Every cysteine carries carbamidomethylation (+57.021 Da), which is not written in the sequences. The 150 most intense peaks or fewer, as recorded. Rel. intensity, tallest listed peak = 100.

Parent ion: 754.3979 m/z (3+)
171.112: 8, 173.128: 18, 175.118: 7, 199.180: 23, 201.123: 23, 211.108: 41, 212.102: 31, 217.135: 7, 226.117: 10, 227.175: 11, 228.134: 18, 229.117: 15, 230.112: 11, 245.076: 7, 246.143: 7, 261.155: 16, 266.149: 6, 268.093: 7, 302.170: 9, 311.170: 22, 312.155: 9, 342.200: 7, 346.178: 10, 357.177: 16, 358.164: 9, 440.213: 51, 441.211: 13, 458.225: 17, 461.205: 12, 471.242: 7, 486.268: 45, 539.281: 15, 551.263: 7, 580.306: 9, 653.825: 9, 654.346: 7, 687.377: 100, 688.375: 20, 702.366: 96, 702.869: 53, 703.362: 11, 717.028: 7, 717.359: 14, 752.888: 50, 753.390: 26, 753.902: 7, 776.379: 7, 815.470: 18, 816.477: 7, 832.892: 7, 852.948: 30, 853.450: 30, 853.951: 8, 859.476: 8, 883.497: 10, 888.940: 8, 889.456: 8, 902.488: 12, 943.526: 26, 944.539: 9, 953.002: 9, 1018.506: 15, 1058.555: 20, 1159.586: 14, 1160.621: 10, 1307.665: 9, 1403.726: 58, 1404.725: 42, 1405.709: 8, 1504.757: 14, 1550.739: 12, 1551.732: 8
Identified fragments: 175.118 y1 +R; 687.377 y7; 815.470 y8 +K; 943.526 y9 +Q; 1058.555 y10 +D; 580.306 y11 2+ +T; 1403.726 y13 +PF; 702.366 y13 2+; 1504.757 y14 +T; 852.948 y16 2+ +SI; 902.488 y17 2+ +V; 953.002 y18 2+ +T; 229.117 b2 +[Acetyl]-SV; 357.177 b3 +Q; 458.225 b4 +T; 211.108 b2-H2O; 440.213 b4-H2O; 539.281 b5-H2O; 201.123 a2; 171.112 int(GL); 212.102 int(QT-H2O); 228.134 int(VQ); 230.112 int(QT); 302.170 int(SIT); 346.178 int(TPF); 461.205 int(PFTD); 717.359 int(PFTDQK); 688.375 y7 M+1; 702.869 y13 2+ M+1; 816.477 y8 M+1; 853.450 y16 2+ M+1; 853.951 y16 2+ M+2; 1404.725 y13 M+1
Top hit: [Acetyl]-SVQTVSITPFTDQKPGTSGLR
Match confidence: secure, 99%
Modifications: acetylation on the N-terminus; Formula: C98H161N27O34; Calculated mass: 2260.1699 Da; Share of listed intensity explained: 64%; Protein: Phosphoglucomutase (ASPBRDRAFT_26569, A0A1L9UWS2); Location: 2-22; Organism: Aspergillus brasiliensis; Observed mass: 2260.172 Da; Stretches of unproven order: S1-V2, S6-I7, P9-F10, P15-L20

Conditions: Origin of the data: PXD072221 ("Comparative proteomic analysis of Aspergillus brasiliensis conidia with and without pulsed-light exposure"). The sample is from Aspergillus brasiliensis CBS 101740. Sample details: strain: CBS 101740; material: conidia; treatment: pulsed light; dose: 1.24 J/cm2. The proteins were cleaved with trypsin. Acquisition instrument: Q Exactive HF.